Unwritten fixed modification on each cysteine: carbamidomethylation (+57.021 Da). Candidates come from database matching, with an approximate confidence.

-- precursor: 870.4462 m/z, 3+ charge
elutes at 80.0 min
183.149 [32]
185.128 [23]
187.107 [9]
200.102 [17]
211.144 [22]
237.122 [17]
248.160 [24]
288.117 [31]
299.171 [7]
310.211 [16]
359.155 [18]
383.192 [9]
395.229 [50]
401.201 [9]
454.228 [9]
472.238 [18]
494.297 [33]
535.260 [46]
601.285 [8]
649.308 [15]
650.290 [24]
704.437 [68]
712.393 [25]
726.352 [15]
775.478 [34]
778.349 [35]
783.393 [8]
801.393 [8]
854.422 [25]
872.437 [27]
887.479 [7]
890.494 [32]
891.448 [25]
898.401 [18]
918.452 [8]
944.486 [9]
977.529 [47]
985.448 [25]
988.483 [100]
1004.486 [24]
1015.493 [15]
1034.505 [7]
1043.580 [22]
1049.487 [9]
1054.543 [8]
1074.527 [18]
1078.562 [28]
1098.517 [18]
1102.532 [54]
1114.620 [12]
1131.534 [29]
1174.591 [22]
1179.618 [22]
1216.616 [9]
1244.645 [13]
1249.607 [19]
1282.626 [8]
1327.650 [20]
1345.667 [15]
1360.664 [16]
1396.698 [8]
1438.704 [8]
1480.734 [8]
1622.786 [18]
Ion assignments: nothing assigned
What it could be: unassigned

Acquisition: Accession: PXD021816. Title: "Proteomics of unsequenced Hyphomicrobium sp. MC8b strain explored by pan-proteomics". Taxonomy: Hyphomicrobium sp. MC8b. The sample: strain: MC8b; material: cells; medium: mineral minimal medium; time: exponential phase; genome: PRJEB40967. The protein sample was treated with trypsin for digestion. The instrument was Q Exactive HF.